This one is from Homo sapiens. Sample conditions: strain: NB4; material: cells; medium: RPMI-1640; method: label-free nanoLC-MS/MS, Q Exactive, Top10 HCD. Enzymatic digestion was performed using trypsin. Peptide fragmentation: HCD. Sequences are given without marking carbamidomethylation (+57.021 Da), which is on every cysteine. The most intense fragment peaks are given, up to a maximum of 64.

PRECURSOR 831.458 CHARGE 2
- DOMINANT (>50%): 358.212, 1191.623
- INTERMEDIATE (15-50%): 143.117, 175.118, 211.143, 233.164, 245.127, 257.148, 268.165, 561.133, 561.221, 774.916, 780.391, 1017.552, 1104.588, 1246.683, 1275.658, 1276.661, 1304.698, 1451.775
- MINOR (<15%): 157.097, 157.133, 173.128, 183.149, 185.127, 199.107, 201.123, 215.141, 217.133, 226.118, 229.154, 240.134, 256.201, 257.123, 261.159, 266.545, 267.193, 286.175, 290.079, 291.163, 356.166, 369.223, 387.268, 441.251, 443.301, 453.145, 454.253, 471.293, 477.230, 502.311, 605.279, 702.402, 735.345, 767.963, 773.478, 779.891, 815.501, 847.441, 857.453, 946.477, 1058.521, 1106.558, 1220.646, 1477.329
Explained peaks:
y1 +R: 175.118
y3 +VL: 387.268
y6 +SLD: 702.402
y7 +L: 815.501
y9 +SN(deam): 1017.552
y10 +S: 1104.588
y11 +S: 1191.623
y12 +L: 1304.698
y13 +F: 1451.775
y14++ +P: 774.916
b2 +LP: 211.143
b3 +F: 358.212
b4 +L: 471.293
b12: 1275.658
a2: 183.149
a4: 443.301
int LS-CO: 173.128
int LS: 201.123
int PF-CO: 217.133
int FL-CO: 233.164
int PF: 245.127
int FL: 261.159
Best match: LPFLSSSN(deam)LSLDVLR, 99%
Mods: deamidation on N8 | Elemental formula: C75H124N18O24 | Calculated mass: 1660.9036 Da | Bond coverage: 10 of 14 | Protein: Proteasome maturation protein (POMP, Q9Y244) | Position in protein: 92-106 | Neutral mass: 1660.901 Da | Order not fixed by the main ion series: S7-N8, S10-D12, V13-L14